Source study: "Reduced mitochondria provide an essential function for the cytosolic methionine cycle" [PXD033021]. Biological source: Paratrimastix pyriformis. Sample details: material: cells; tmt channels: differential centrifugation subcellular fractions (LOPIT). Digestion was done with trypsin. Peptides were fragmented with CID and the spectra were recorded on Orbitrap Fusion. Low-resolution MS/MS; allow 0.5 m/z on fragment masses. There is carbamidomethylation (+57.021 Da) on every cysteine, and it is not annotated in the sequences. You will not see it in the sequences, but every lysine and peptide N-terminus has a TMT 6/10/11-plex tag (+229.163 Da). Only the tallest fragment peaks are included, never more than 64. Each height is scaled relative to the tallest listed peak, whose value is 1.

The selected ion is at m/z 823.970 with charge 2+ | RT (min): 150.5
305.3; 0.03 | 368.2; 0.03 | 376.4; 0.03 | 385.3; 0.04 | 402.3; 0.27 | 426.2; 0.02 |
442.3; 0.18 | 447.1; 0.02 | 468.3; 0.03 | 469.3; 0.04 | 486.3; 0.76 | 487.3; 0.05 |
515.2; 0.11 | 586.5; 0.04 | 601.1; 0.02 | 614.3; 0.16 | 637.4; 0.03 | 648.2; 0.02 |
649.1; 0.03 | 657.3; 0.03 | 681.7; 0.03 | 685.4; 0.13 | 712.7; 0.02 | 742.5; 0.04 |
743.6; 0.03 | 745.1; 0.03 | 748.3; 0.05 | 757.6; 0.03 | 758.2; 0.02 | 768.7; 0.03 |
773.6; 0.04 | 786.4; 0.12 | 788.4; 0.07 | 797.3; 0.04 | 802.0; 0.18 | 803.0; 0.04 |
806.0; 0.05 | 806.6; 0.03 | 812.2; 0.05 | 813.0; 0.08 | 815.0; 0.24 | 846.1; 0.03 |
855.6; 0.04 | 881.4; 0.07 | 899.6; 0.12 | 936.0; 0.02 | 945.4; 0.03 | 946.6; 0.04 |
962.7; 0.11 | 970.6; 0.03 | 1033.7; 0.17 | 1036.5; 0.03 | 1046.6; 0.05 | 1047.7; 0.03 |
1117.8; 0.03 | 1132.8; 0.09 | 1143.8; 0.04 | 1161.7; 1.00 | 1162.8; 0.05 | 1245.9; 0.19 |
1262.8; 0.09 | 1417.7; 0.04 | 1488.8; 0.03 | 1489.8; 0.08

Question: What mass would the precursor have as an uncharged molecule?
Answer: The calculation (m/z − 1.00728) × 2 returns 1645.925 Da.

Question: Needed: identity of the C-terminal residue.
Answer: The residue is arginine (R).

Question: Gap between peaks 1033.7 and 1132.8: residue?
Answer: The gap equals 99.1 and corresponds to valine (V), which has a residue mass of 99.1.

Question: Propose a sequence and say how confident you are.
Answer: GDLVATLFDTPLR (secure)

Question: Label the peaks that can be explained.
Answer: [(368.2, "y3-NH3"), (385.3, "y3"), (402.3, "b2"), (468.3, "y4-H2O"), (469.3, "y4-NH3"), (486.3, "y4"), (515.2, "b3"), (586.5, "a4"), (614.3, "b4"), (657.3, "a5"), (685.4, "b5"), (748.3, "y6"), (786.4, "b6"), (815.0, "p-H2O^2"), (899.6, "b7"), (962.7, "y8"), (1033.7, "y9"), (1046.6, "b8"), (1047.7, "b8 iso1"), (1132.8, "y10"), (1143.8, "b9-H2O"), (1161.7, "b9"), (1162.8, "b9 iso1"), (1245.9, "y11"), (1262.8, "b10")]